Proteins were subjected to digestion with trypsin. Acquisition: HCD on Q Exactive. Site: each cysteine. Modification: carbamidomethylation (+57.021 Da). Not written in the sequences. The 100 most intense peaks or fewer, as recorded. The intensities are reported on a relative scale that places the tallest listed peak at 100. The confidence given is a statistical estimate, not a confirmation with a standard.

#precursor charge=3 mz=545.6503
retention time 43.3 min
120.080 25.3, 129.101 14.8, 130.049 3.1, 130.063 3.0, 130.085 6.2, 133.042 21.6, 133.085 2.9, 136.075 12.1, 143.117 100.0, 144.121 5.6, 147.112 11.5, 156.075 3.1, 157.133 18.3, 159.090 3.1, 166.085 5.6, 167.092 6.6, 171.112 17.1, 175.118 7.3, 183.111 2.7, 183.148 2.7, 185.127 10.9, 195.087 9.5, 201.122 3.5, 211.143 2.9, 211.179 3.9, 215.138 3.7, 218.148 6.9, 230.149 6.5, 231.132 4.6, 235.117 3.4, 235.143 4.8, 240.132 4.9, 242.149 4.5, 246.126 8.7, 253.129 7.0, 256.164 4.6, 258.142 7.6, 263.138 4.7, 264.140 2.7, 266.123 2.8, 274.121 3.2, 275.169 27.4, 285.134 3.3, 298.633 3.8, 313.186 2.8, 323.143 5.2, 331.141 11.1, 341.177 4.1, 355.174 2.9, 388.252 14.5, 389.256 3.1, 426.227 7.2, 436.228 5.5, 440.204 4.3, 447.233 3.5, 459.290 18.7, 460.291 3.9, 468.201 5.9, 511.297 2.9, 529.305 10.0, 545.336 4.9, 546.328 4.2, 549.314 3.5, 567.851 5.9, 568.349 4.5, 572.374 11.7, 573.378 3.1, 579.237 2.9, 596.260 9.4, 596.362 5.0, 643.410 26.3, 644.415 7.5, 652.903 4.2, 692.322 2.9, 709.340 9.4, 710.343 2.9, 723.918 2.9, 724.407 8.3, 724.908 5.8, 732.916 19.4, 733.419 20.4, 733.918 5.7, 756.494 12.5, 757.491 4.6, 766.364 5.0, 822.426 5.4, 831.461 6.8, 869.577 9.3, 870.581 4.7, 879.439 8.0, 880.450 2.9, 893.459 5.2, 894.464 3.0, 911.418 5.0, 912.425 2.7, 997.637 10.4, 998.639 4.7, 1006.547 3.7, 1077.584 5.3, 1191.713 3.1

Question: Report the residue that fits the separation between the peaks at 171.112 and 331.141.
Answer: The difference is 160.029, which corresponds to cysteine (C) with carbamidomethylation, residue mass 160.031.

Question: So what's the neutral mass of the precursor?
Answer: Applying (m/z − 1.00728) × 3 yields 1633.929 Da.

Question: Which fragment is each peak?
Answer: [(143.12, "a2"), (275.17, "y3"), (643.41, "y7"), (133.04, "imm. C(cam)"), (733.42, "y14 2+ M+1"), (732.92, "y14 2+"), (459.29, "y5"), (157.13, "internal LA-CO"), (171.11, "b2"), (129.10, "y1-H2O"), (388.25, "y4"), (756.49, "y8"), (572.37, "y6"), (147.11, "y1"), (331.14, "b3"), (185.13, "internal LA"), (997.64, "y10"), (195.09, "internal GH"), (869.58, "y9"), (246.13, "internal IC-CO"), (724.41, "y14-NH3 2+"), (879.44, "b8"), (258.14, "y3-NH3"), (644.42, "y7 M+1"), (218.15, "y2"), (167.09, "internal GH-CO"), (230.15, "y5 2+"), (130.09, "y1-NH3"), (567.85, "y11 2+"), (468.20, "internal CLGH"), (724.91, "y14-NH3 2+ M+1"), (733.92, "y14 2+ M+2"), (144.12, "a2 M+1"), (436.23, "internal LGHQ"), (323.14, "internal GHQ"), (596.36, "y12 2+"), (766.36, "b7"), (870.58, "y9 M+1"), (998.64, "y10 M+1"), (757.49, "y8 M+1"), (256.16, "internal ALA"), (242.15, "internal QL"), (568.35, "y11 2+ M+1"), (652.90, "y13 2+"), (460.29, "y5 M+1"), (201.12, "y2-NH3"), (274.12, "internal IC"), (389.26, "y4 M+1"), (1191.71, "y12"), (573.38, "y6 M+1"), (880.45, "b8 M+1"), (266.12, "internal HQ"), (313.19, "internal AIGA")]

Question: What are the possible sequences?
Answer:
1) GICLGHQLLALAIGAK (almost certain, 99%)

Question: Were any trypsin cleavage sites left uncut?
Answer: Zero.

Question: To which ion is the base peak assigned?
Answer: That peak, m/z 143.117, is a2: the first 2 residues (GI), charge 1+, minus CO.